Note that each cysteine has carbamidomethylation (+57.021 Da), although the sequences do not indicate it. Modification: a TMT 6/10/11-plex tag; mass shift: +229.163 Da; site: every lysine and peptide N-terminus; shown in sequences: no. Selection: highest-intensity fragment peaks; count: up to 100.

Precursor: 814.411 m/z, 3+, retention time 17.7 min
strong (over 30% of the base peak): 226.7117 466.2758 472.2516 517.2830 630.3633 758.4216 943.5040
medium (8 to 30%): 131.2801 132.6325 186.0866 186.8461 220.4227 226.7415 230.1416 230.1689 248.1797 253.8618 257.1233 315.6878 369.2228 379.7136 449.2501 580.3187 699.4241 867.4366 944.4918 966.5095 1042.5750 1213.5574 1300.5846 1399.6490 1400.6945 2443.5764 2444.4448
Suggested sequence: ESAIQQGVVSSCVSEANPPPR
Estimated confidence: 0.99
PTMs: only the fixed ones
Formula: C99[13C]4H170N29[15N]O36S
Neutral mass: 2440.211 Da
Labelled peaks:
mz,ion
186.0866,int(QG)
230.1689,tag ion
257.1233,int(QQ)
369.2228,y3
449.2501,y4-NH3
466.2758,y4
517.2830,b3
580.3187,y5
630.3633,b4
758.4216,b5
867.4366,y8
943.5040,b7
944.4918,b7 isotope
966.5095,y9
1042.5750,b8
1213.5574,y11
1300.5846,y12
1399.6490,y13

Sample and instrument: The sample under study is from Arabidopsis thaliana. Sample conditions: material: whole seedlings. The protein sample was treated with trypsin for digestion. Measured on Q Exactive (HCD).